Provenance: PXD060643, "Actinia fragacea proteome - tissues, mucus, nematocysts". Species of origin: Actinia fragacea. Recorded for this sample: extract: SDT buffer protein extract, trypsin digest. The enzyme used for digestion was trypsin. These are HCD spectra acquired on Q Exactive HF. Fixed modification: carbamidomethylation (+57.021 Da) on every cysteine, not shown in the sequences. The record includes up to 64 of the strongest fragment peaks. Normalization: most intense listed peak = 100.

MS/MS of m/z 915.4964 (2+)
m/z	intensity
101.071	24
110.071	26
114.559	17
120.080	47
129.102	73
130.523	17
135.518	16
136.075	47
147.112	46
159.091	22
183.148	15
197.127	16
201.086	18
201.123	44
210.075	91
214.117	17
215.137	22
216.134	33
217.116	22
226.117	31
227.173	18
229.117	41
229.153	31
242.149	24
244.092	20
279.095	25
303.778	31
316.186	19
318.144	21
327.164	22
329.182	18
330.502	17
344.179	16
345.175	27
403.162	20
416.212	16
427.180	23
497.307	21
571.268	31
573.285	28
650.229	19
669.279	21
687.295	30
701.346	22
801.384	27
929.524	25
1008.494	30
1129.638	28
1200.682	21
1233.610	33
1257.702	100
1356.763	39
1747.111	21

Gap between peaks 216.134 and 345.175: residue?
The observed gap, 129.041, agrees with the residue mass of glutamate (E), 129.043.

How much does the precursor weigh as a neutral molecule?
Using (m/z − 1.00728) × 2, the mass is 1828.978 Da.

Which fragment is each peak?
147.11 y1 +K, 929.52 y8, 1129.64 y10 +TV, 1200.68 y11 +A, 1257.70 y12 +G, 1356.76 y13 +V, 216.13 b2 +SK, 345.18 b3 +E, 573.29 b5 +EV, 701.35 b7 +GA, 129.10 y1-H2O, 327.16 b3-H2O, 329.18 int. VGAT, 101.07 imm. Q

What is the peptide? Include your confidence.
SKEEVGATVEAVQELIK [near certain]